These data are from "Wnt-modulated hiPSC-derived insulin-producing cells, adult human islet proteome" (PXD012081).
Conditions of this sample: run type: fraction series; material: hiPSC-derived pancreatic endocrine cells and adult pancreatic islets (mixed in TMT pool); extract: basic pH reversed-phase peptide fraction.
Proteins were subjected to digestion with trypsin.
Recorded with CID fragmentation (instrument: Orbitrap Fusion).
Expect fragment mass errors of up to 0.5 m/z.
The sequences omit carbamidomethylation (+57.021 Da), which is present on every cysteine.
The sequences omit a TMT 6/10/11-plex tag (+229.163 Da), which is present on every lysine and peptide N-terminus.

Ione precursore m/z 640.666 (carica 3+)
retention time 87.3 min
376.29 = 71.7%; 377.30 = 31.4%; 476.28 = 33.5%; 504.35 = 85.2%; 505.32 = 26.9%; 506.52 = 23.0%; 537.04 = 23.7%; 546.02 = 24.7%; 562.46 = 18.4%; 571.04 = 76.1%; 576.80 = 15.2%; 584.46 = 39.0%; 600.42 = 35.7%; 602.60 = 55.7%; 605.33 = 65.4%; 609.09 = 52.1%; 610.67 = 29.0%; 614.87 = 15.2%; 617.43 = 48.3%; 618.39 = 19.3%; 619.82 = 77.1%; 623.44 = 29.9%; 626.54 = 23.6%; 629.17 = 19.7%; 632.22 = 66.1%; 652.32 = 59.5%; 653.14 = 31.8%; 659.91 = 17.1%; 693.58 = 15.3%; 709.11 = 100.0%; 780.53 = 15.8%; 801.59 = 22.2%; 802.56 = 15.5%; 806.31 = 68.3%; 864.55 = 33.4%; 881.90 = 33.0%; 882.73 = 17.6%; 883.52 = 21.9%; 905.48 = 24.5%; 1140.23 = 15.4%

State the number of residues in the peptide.
Residues: 11.

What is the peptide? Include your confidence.
YDNLEM[Oxidation]EYLQK - near certain

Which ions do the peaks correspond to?
y1 376.29, y2 504.35, y2 iso1 505.32, b7(2+) 571.04, y3 617.43, y3 iso1 618.39, b8(2+) 652.32, b9(2+) 709.11, y4 780.53, b5 864.55

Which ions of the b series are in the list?
b5, b7, b8 and b9.